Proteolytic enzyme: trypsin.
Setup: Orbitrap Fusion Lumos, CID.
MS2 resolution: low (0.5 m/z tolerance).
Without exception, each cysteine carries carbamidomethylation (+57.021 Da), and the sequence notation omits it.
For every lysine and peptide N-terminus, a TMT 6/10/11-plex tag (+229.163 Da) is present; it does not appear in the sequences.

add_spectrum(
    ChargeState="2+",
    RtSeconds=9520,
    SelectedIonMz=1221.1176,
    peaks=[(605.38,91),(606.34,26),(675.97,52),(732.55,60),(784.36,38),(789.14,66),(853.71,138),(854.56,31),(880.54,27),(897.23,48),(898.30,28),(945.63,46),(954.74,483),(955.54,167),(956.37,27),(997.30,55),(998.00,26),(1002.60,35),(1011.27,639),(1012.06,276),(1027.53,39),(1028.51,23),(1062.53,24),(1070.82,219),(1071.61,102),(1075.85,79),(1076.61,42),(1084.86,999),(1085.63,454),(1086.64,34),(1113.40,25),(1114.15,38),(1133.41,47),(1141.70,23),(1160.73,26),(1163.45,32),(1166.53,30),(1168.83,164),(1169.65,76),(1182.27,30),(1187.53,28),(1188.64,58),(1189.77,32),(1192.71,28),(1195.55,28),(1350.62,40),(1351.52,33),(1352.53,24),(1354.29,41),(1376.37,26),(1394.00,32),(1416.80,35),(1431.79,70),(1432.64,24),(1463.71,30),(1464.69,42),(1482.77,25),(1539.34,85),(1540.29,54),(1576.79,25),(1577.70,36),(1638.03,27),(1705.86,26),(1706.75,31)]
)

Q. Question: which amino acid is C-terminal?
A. Serine, i.e. S.

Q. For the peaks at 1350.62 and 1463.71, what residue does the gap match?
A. Taking the difference yields 113.09, in agreement with leucine or isoleucine (L/I), residue mass 113.08.

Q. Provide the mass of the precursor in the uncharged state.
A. 2440.221 Da = 2 × (m/z − 1.00728).

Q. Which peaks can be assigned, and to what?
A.
  605.38 b3 +LFD
  880.54 b5 +QF
  1027.53 b6 +F
  1350.62 b9 +GEH
  1463.71 b10 +L
  1576.79 b11 +L
  1705.86 b12 +E
  853.71 b12++
  954.74 b14++ +SD
  1011.27 b15++ +L
  1168.83 b18++ +FPA
  1195.55 b8-H2O
  1084.86 b16++ or b7
  606.34 b3 M+1
  1028.51 b6 M+1
  1351.52 b9 M+1
  1706.75 b12 M+1

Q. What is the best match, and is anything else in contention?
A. LFDQFFGEHLLESDLFPAS [0.99]

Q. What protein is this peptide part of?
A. Alpha-crystallin B chain (CRYAB, P02510, Bos taurus), residues 23 to 41.